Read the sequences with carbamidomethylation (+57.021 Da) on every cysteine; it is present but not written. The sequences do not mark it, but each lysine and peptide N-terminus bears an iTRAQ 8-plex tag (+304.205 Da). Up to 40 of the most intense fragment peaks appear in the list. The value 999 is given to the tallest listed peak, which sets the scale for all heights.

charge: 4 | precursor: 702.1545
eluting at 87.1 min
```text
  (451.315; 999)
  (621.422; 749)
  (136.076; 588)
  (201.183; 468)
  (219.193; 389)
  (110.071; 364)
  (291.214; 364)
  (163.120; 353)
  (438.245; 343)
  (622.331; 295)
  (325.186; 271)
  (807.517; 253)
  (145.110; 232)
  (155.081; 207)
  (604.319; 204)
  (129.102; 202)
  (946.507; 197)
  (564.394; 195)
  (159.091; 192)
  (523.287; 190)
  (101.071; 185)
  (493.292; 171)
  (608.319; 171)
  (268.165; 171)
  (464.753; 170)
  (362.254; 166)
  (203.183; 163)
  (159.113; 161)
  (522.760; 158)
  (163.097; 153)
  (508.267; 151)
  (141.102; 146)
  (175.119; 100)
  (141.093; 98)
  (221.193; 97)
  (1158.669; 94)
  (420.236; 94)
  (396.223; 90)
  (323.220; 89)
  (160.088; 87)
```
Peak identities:
451.315  y1 +K
564.394  y2 +I
621.422  y3 +G
807.517  y5 +SV
420.236  b1 +D
622.331  b3 +TT
946.507  b6 +PLN
1158.669  b8 +VL
604.319  b3-H2O
493.292  a2
268.165  int(PGI)
325.186  int(PLN)
396.223  int(PGIQ)
101.071  Q immonium
Candidate peptides:
1. DTTPLNVLCSPGIQVVSVGIK, probability 0.90
Modifications: only the fixed ones; Formula: C110[13C]14H213N31[15N]2O37S; Monoisotopic mass: 2804.5931 Da; Precursor error: -1.5 ppm; Protein: Collagen alpha-1(VI) chain (COL6A1, P12109); Observed mass: 2804.589 Da

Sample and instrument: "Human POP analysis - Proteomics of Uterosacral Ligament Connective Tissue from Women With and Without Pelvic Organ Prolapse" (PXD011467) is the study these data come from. Species: Homo sapiens. Recorded for this sample: material: uterosacral ligament connective tissue. Digestion protease: trypsin. Acquired on Q Exactive.